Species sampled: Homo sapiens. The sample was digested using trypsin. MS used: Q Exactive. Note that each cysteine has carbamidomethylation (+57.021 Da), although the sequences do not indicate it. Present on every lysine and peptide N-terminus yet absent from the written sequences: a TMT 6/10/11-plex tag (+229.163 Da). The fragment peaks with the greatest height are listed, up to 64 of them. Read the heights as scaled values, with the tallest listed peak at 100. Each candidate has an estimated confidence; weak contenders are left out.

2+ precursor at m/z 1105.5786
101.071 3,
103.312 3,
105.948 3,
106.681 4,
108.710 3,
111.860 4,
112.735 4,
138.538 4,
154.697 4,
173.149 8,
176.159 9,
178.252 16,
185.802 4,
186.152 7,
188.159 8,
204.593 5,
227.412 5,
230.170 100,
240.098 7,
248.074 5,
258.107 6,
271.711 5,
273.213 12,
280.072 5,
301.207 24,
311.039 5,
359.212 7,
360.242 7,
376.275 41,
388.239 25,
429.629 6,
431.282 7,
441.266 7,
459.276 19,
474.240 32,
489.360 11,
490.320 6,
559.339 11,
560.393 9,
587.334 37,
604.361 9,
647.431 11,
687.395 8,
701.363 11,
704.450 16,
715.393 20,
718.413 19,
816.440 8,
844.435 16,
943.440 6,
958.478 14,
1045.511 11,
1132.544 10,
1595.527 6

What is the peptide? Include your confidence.
ASAQQENSSTCIGSAIK, 99%

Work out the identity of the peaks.
imm. Q (101.071), cleaved tag (230.170), int QE-18 (240.098), int QE (258.107), a1 (273.213), b1 (301.207), a2 (360.242), y1 (376.275), b2 (388.239), a3 (431.282), b3-18 (441.266), b3 (459.276), y2 (489.360), a4 (559.339), y3 (560.393), b4 (587.334), y4 (647.431), a5 (687.395), y5 (704.450), b5 (715.393), a6 (816.440), b6 (844.435), b7 (958.478), b8 (1045.511), b9 (1132.544)

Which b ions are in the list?
b1, b2, b3, b4, b5, b6, b7, b8 and b9.